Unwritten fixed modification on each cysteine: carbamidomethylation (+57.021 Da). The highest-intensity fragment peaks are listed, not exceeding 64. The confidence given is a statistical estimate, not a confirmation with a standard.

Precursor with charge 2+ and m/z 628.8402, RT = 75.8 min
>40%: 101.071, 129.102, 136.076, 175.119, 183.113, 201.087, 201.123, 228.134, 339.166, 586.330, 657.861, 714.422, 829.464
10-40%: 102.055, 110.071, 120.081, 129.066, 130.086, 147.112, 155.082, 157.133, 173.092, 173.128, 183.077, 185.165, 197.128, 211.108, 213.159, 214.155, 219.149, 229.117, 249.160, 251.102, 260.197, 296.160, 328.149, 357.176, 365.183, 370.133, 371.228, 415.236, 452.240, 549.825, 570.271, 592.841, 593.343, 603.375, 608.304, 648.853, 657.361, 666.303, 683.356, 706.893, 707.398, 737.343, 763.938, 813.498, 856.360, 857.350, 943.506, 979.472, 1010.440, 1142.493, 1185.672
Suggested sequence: EALNPETIEIK
Confidence: high
PTMs: none | Formula: C55H93N13O20 | Calculated monoisotopic mass: 1255.6660 Da | Precursor mass error: -0.1 ppm | Intensity explained: 31% | Cleavages seen: 6 of 10 | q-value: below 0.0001 | From protein: Neural cell adhesion molecule 2 (NCAM2, O15394) | Location: 812-822 | Measured neutral mass: 1255.666 Da | Order taken from the database: E1-A2, P5-E6, T7-E9
Annotation:
m/z 102.055: a1
m/z 129.102: y1-H2O
m/z 130.086: y1-NH3
m/z 147.112: y1
m/z 173.092: a2
m/z 183.077: b2-H2O
m/z 201.087: b2
m/z 260.197: y2
m/z 296.160: b3-H2O
m/z 328.149: internal-PET
m/z 371.228: y3-H2O
m/z 415.236: y7 2+
m/z 603.375: y5
m/z 683.356: internal-PETIEI
m/z 737.343: b7-H2O
m/z 829.464: y7
m/z 943.506: y8
m/z 979.472: b9-H2O

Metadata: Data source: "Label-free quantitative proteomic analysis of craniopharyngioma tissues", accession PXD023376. Species sampled: Homo sapiens. Sample conditions: material: tumor tissue; clinical group: adamantinomatous craniopharyngioma. Proteolysis was carried out with trypsin. Instrument = Q Exactive Plus; fragmentation = HCD.